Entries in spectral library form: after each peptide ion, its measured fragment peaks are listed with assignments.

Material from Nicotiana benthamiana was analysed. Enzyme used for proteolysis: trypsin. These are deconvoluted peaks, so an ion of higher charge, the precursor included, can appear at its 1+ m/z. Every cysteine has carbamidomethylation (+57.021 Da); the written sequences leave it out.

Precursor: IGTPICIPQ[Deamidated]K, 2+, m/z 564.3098
856.4597 / 100 y7+
136.0758 / 59
373.2080 / 46 y3+
129.1024 / 37 y1-H2O+
120.0810 / 37
147.1128 / 36 y1+
159.0764 / 30
175.1190 / 29
171.1128 / 28 b2+
646.3234 / 28 y5+
616.3198 / 28
996.5181 / 27 y9-H2O+
123.0807 / 26
939.4969 / 25 y8-H2O+
196.1446 / 22
197.1284 / 22
672.4043 / 21
130.0864 / 19 y1-NH3+
759.4072 / 18 y6+
101.0714 / 18
187.0714 / 18
503.2574 / 17
303.1774 / 17
1126.6436 / 15
169.0860 / 15
183.1492 / 14
110.0717 / 14
290.1599 / 13
371.1746 / 13 int(PIC)
169.1336 / 13
130.0653 / 13
201.0870 / 12
272.1602 / 12 b3+
273.1326 / 12
112.0873 / 11
484.2589 / 11 int(PICI)
201.1235 / 11
581.2761 / 10
183.1242 / 10
102.0554 / 10
Assignment confidence: 0.98

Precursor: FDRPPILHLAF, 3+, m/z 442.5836
120.0810 / 100 imm. F
110.0716 / 48 imm. H
839.4777 / 31 b7+
976.5366 / 26 b8+
829.4680 / 24
166.0863 / 23 y1+
948.5417 / 14 a8+
251.1503 / 13 int(LH)
692.4095 / 11
516.2567 / 10 b4+
123.0807 / 9
364.2342 / 9 int(ILH)
942.5517 / 8
585.3137 / 8 a5+
1178.6687 / 6 y10+
1013.5891 / 6
419.2036 / 6 b3+
169.0859 / 6
237.1233 / 6 y2+
801.4730 / 5
714.4414 / 5
1089.6210 / 5 b9+
726.3942 / 5 b6+
698.3994 / 5 a6+
1062.6353 / 4
244.6344 / 4
671.4647 / 4
811.4836 / 4 a7+
103.0547 / 4
183.1017 / 3
185.1284 / 3 int(LA)
600.3507 / 3 y5+
254.0258 / 3
109.0652 / 3
670.4608 / 3
613.3088 / 3 b5+
487.2665 / 3 y4+
435.2717 / 3 int(LHLA)
268.0421 / 3
223.1552 / 3 int(LH-CO)
Assignment confidence: 0.98

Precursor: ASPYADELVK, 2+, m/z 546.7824
934.4882 / 100 y8+
674.3721 / 64 y6+
837.4353 / 63 y7+
233.1283 / 44 int(PY-CO)
147.1128 / 22 y1+
131.0816 / 21 a2+
159.0764 / 19 b2+
261.1233 / 18 int(PY)
689.3157 / 15 int(PYADEL)
129.1023 / 10 y1-H2O+
447.1875 / 9 int(PYAD)
130.0863 / 9 y1-NH3+
603.3346 / 9 y5+
136.0757 / 9 imm. Y
488.3078 / 9 y4+
576.2299 / 8 int(PYADE)
246.1812 / 8 y2+
429.1981 / 6 int(ADEL)
113.0713 / 6
332.1603 / 5 int(PYA)
788.3824 / 5
359.2650 / 4 y3+
243.1339 / 4 int(EL)
661.3207 / 4
173.1285 / 4
175.1189 / 3
157.0972 / 3 int(SP-CO)
528.2670 / 3
358.1607 / 3 int(DEL)
167.0815 / 3 int(SP-H2O)
195.0765 / 3
592.2611 / 3
185.0921 / 2 int(SP)
560.2789 / 2
110.0716 / 2
238.1187 / 2 b3-H2O+
316.1138 / 2 int(ADE)
120.0810 / 2
760.3882 / 2
511.2640 / 2 y9++
Assignment confidence: 0.99